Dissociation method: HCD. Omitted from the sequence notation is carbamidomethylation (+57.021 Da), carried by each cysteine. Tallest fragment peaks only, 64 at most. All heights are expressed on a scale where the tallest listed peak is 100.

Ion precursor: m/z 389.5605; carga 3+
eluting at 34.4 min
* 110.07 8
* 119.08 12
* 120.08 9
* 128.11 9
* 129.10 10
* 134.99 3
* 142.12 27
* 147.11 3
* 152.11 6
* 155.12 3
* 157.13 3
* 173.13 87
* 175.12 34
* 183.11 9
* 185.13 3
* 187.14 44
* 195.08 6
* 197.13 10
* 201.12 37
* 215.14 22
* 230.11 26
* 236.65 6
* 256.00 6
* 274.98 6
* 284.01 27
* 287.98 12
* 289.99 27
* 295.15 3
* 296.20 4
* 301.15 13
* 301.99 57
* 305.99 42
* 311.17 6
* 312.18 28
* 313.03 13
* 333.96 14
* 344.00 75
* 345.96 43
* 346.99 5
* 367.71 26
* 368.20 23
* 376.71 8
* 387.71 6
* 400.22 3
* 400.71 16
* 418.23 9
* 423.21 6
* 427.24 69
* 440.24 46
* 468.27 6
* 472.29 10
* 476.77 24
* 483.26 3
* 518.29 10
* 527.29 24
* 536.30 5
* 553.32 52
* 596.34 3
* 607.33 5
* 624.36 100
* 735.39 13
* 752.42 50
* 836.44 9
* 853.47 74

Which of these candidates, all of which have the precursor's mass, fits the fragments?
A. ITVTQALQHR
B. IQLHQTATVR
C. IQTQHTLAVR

Candidate A.

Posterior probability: 0.99
Identified fragments: 175.12 is y1 | 312.18 is y2 | 440.24 is y3 | 553.32 is y4 | 624.36 is y5 | 752.42 is y6 | 376.71 is y6++ | 853.47 is y7 | 427.24 is y7++ | 476.77 is y8++ | 527.29 is y9++ | 215.14 is b2 | 295.15 is y2-NH3 | 423.21 is y3-NH3 | 536.30 is y4-NH3 | 607.33 is y5-NH3 | 735.39 is y6-NH3 | 368.20 is y6-NH3++ | 836.44 is y7-NH3 | 418.23 is y7-H2O++ | 518.29 is y9-H2O++ | 197.13 is b2-H2O | 296.20 is b3-H2O | 596.34 is b6-H2O | 187.14 is a2 | 157.13 is internal AL-CO | 173.13 is internal TV-CO | 183.11 is internal TV-H2O | 185.13 is internal AL | 201.12 is internal TV | 230.11 is internal TQ | 301.15 is internal TQA | 400.22 is internal VTQA | 110.07 is imm(H)